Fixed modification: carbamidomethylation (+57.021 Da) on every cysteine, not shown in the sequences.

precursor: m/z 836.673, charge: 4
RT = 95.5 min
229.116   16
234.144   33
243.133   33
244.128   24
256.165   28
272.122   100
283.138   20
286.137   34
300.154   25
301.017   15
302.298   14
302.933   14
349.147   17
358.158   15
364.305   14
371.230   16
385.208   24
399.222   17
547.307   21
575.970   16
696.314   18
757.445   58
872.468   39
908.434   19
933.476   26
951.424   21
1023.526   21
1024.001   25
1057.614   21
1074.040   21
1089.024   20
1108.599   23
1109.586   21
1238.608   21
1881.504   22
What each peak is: y2 +SK at 234.144, y5 +ALE at 547.307, y7 +PI at 757.445, y8 +D at 872.468, y10 +HV at 1108.599, y19 2+ at 1023.526, y20 2+ +T at 1074.040, y23 2+ +NNT at 1238.608, b3 +DGV at 272.122, b4 +L at 385.208, a3 at 244.128, DI internal at 229.116, LE internal at 243.133, GVV internal at 256.165, EGV internal at 286.137, LEG internal at 300.154, GVLE internal at 399.222
Candidate: DGVLEGVVVNNTTAEMAGHDIIHVDPIALESK [0.90]
Calculated mass: 3342.6766 Da | Share of listed intensity explained: 62% | Bond coverage: 10 of 31 | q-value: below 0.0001 | Organism: Nitrospira moscoviensis | Measured neutral mass: 3342.663 Da | Order not fixed by the main ion series: D1-V3, E5-V9, N10-T12, A14-I22, H23-V24, P26-I27, A28-E30, S31-K32

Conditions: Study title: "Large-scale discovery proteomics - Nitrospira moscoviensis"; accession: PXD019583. Sample source (organism): Nitrospira moscoviensis. Sample details: run type: fraction series; strain: M-1; genome: NZ_CP011801.1; material: cells; medium: NOB mineral salts medium with nitrite; setting: membrane bioreactor, steady state; extract: soluble protein fraction, high pH reversed-phase fractionated; fraction: high pH fraction 8. Proteins were cut into peptides with trypsin. The mass spectrometer was Q Exactive.